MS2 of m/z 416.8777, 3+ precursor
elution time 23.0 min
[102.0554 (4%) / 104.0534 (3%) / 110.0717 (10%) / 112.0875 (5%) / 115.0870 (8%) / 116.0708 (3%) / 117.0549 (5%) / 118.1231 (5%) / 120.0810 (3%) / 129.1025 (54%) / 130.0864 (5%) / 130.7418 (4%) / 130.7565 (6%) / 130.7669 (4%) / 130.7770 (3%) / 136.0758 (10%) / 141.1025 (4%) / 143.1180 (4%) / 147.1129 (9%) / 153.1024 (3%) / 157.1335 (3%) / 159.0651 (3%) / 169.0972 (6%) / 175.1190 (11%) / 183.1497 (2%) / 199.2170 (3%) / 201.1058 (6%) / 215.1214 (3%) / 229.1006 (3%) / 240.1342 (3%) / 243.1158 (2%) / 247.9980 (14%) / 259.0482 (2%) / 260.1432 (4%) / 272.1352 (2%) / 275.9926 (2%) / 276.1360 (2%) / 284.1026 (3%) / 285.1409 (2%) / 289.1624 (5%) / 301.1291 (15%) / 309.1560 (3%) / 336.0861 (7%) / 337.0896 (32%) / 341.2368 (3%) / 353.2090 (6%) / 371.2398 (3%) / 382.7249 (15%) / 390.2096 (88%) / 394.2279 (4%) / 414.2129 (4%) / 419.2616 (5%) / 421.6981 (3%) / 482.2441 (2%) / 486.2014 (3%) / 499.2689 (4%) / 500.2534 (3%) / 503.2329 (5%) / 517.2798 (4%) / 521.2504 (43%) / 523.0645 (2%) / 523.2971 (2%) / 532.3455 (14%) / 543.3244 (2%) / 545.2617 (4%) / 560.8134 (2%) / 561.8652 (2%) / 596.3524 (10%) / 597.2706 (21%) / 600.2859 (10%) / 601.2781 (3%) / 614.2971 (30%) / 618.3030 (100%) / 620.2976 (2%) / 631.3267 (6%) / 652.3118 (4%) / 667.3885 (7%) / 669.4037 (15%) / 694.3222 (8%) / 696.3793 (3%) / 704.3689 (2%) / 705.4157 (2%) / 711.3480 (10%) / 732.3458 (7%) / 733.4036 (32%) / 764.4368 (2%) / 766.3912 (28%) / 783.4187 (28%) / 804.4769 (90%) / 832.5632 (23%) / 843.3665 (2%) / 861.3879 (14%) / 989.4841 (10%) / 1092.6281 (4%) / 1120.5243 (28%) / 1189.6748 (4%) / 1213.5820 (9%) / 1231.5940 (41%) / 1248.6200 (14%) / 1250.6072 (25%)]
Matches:
1. KMKENPMTNR 0.99
Molecular formula: C50H89N17O16S2
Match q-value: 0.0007
From protein: Sulfotransferase 1C2 (SULT1C2, O00338)
Protein positions: 232-241
Order not fixed by the main ion series: none
Matched peaks: y1 (175.1190); y2 (289.1624); y3 (390.2096); y4 (521.2504); y5 (618.3030); y6 (732.3458); y7 (861.3879); y8 (989.4841); y9 (1120.5243); b2 (260.1432); b4 (517.2798); b5 (631.3267); y2-NH3 (272.1352); y5-NH3 (601.2781); b2-NH3 (243.1158); b4-H2O (499.2689); b4-NH3 (500.2534); b5-NH3 (614.2971); b6-NH3 (711.3480); b7-NH3^2+ (421.6981); p (1248.6200); Imm-E (102.0554); Imm-M (104.0534); Imm-R-NH3 (112.0875)

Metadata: The analysed material came from Homo sapiens. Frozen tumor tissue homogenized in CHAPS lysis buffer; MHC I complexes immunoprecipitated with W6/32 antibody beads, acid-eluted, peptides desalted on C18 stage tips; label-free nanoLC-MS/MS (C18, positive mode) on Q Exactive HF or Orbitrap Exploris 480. Conditions of this sample: material: lung tumor tissue; clinical group: non-small cell lung carcinoma; extract: MHC class I immunoprecipitation (W6/32), eluted peptides. Measurement was carried out with no protease digestion.